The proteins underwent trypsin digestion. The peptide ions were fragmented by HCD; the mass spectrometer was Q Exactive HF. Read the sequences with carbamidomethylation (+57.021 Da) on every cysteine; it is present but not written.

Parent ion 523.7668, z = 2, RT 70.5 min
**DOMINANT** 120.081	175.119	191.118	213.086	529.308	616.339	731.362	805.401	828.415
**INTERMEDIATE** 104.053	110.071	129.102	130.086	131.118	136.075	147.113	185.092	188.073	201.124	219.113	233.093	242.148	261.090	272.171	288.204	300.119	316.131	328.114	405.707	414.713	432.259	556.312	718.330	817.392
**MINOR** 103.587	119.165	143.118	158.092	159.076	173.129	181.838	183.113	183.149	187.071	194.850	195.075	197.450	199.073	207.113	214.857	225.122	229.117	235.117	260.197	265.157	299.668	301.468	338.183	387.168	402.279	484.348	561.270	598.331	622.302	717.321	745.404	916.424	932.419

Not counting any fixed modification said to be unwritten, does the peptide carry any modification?
None to report.

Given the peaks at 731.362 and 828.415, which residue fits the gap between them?
Spacing 97.053 -> proline (P), residue mass 97.053.

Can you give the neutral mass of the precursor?
From (m/z − 1.00728) × 2 we get 1045.519 Da.

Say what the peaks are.
| m/z | ion |
|---|---|
| 175.119 | y1 +R |
| 432.259 | y4 +GLS |
| 529.308 | y5 +P |
| 265.157 | y5++ |
| 616.339 | y6 +S |
| 731.362 | y7 +D |
| 828.415 | y8 +P |
| 414.713 | y8++ |
| 219.113 | b2 +AF |
| 158.092 | y1-NH3 |
| 598.331 | y6-H2O |
| 299.668 | y6-H2O++ |
| 405.707 | y8-H2O++ |
| 191.118 | a2 |
| 173.129 | int(LS-CO) |
| 183.113 | int(LS-H2O) |
| 185.092 | int(SP) |
| 201.124 | int(LS) |
| 213.086 | int(PD) |
| 300.119 | int(PDS) |
| 120.081 | immonium F |

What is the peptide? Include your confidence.
AFPDSPGLSR (99%)

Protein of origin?
Sepiapterin reductase (SPR, A0A480ZCU6), residues 147 to 156 (other genes whose proteins hold it: 5).

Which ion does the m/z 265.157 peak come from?
m/z: 265.157 | Ion: y5++ | Description: the last 5 residues (PGLSR), charge 2+

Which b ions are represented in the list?
b2.

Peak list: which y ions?
y1, y4, y5, y6, y7 and y8.